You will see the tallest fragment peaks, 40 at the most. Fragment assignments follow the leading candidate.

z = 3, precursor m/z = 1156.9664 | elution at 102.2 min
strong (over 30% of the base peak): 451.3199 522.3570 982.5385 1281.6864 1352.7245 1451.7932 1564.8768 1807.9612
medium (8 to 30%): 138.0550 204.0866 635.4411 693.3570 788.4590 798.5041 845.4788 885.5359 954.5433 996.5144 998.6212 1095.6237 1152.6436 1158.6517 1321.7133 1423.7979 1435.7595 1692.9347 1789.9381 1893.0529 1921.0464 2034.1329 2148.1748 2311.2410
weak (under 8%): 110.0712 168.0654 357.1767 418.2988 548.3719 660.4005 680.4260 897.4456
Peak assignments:
  451.3199 y1 +K[TMTpro]
  522.3570 y2 +A
  635.4411 y3 +I
  798.5041 y4 +Y
  885.5359 y5 +S
  998.6212 y6 +L
  1158.6517 y7 +C[Carbamidomethyl]
  1321.7133 y8 +Y
  1435.7595 y9 +N
  660.4005 b3 +[TMTpro]-QNI
  788.4590 b4 +Q
  845.4788 b5 +G
  982.5385 b6 +H
  1095.6237 b7 +L
  1152.6436 b8 +G
  1281.6864 b9 +E
  1352.7245 b10 +A
  1451.7932 b11 +V
  1564.8768 b12 +I
  1692.9347 b13 +Q
  1807.9612 b14 +D
  1921.0464 b15 +L
  2034.1329 b16 +I
  2148.1748 b17 +N
  2311.2410 b18 +Y
  1789.9381 b14-H2O
  954.5433 a6
  1423.7979 a11
  1893.0529 a15
  357.1767 IQD internal
  110.0712 H immonium
Peptide call: [TMTpro]-QNIQGHLGEAVIQDLINYC[Carbamidomethyl]LSYIAK[TMTpro] (near certain)
PTMs: a TMTpro tag on the N-terminus, carbamidomethylation on C19 and a TMTpro tag on K25
Share of listed intensity explained: 91%
From protein: Phosphomannomutase (Pmm2, B5DF46)
Residues whose order the peaks leave open: Q1-I3

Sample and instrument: Biological source: Rattus norvegicus. Conditions of this sample: material: hippocampus; time: young adult (8 weeks old at start); tmt mix: ethanol gavage and water gavage rats; fraction: 14. The protease here was trypsin. Mass spectrometer used: Q Exactive HF.